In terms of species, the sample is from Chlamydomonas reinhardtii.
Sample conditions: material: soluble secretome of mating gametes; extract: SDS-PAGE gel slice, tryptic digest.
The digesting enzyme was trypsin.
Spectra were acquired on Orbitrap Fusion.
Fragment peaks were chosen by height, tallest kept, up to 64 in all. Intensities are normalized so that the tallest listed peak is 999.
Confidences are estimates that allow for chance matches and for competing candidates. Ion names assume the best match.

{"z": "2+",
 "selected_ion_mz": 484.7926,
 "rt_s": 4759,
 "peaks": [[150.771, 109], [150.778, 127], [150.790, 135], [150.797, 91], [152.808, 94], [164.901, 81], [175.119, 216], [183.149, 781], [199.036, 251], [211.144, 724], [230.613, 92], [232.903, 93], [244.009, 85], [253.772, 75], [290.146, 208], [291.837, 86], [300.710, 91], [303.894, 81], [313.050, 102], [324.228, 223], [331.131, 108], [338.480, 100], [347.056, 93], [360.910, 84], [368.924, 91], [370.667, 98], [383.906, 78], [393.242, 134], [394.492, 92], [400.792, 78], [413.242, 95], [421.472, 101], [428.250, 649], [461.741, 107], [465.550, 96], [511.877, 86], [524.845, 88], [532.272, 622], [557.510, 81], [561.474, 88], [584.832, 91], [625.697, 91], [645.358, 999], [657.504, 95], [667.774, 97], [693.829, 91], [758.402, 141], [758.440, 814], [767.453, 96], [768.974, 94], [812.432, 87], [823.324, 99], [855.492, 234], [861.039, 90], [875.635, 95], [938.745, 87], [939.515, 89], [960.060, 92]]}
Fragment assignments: 175.119 -> y1, 183.149 -> a2, 211.144 -> b2, 290.146 -> y2, 324.228 -> b3, 428.250 -> y7++, 532.272 -> y4, 645.358 -> y5, 758.440 -> y6, 855.492 -> y7
Best hit: LPLIIEDR
Confidence: 0.99
Mods: none; Chemical formula: C44H77N11O13; Calculated mass: 967.5702 Da; Precursor error: +0.4 ppm; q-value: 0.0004; Neutral mass: 967.571 Da; Order not fixed by the main ion series: I5-E6